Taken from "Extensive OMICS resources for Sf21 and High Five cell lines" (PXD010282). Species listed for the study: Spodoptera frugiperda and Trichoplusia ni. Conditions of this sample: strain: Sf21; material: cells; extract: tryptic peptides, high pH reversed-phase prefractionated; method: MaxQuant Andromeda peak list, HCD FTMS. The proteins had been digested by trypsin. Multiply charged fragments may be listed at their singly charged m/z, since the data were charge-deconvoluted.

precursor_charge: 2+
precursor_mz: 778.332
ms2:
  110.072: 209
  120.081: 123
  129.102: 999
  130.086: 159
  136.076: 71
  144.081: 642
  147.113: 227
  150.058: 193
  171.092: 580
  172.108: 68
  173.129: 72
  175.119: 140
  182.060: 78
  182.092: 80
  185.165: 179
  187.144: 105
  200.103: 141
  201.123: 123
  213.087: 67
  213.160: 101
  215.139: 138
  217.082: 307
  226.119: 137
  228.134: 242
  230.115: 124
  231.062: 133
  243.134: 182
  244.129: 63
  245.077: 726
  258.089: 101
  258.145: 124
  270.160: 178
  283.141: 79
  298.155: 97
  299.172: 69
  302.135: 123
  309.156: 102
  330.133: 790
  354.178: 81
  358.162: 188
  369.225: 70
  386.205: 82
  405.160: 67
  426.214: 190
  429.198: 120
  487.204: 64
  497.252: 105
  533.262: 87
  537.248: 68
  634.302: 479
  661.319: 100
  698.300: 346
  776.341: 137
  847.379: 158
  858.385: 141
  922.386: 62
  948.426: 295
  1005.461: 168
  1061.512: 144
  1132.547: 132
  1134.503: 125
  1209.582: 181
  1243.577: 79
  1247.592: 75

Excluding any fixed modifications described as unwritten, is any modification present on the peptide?
Yes, the peptide carries carbamidomethylation on C9 and oxidation on M11.

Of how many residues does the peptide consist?
12 residues long.

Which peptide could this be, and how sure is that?
DEIEFSHPC[+57.0215]FM[+15.9949]K
Confidence in the match: very strong

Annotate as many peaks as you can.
{"110.072": "immonium H", "120.081": "immonium F", "129.102": "y1-H2O", "130.086": "y1-NH3", "147.113": "y1", "217.082": "a2", "245.077": "b2", "358.162": "b3", "405.160": "int(PC[+57.0215]F)", "487.204": "b4", "537.248": "y4-CH4SO", "634.302": "y5-CH4SO", "698.300": "y5", "922.386": "y7", "1005.461": "y8-CH4SO", "1134.503": "y9-CH4SO", "1247.592": "y10-CH4SO"}

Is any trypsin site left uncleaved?
No.

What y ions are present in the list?
y1, y5 and y7.